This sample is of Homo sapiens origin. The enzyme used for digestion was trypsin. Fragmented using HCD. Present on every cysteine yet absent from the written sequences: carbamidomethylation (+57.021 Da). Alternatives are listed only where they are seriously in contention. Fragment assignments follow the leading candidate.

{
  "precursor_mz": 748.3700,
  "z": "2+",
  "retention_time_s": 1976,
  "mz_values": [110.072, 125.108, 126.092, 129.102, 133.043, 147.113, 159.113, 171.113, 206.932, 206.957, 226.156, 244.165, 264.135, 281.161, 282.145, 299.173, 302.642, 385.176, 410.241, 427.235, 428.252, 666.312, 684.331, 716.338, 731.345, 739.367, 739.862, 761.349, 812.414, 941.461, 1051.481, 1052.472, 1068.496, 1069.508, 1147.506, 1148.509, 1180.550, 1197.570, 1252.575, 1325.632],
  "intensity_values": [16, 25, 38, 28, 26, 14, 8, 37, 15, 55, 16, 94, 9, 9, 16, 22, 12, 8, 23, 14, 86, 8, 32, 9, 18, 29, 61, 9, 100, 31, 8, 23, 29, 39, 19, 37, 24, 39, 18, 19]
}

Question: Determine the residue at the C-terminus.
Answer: K = lysine.

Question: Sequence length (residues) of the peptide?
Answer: Peptide length = 13 residues.

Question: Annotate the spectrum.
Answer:
m/z 147.113: y1 +K
m/z 244.165: y2 +P
m/z 428.252: y4 +PS
m/z 812.414: y8
m/z 941.461: y9 +E
m/z 1069.508: y10 +Q
m/z 1197.570: y11 +Q
m/z 1325.632: y12 +Q
m/z 171.113: b1 +[+42.0106]-K
m/z 299.173: b2 +Q
m/z 427.235: b3 +Q
m/z 684.331: b5 +QE
m/z 1068.496: b9
m/z 1252.575: b11 +PS
m/z 129.102: y1-H2O
m/z 226.156: y2-H2O
m/z 410.241: y4-H2O
m/z 1052.472: y10-NH3
m/z 1180.550: y11-NH3
m/z 281.161: b2-H2O
m/z 282.145: b2-NH3
m/z 666.312: b5-H2O
m/z 1051.481: b9-NH3
m/z 1148.509: b10-NH3
m/z 739.367: precursor-H2O^2
m/z 739.862: precursor-NH3^2

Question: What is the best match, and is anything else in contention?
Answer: [+42.0106]-KQQQEPTGEPSPK
ID confidence: 99%

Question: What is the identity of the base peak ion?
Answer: Ion y8 is the peak at m/z 812.414: the last 8 residues (PTGEPSPK), charge 1+.

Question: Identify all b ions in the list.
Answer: b1, b2, b3, b5, b9 and b11.

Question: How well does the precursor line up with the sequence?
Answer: That is an error of -4.0 ppm, since the calculated m/z is 748.3730.

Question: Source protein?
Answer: High mobility group protein HMGI-C (HMGA2, P52926), residues 34 to 46.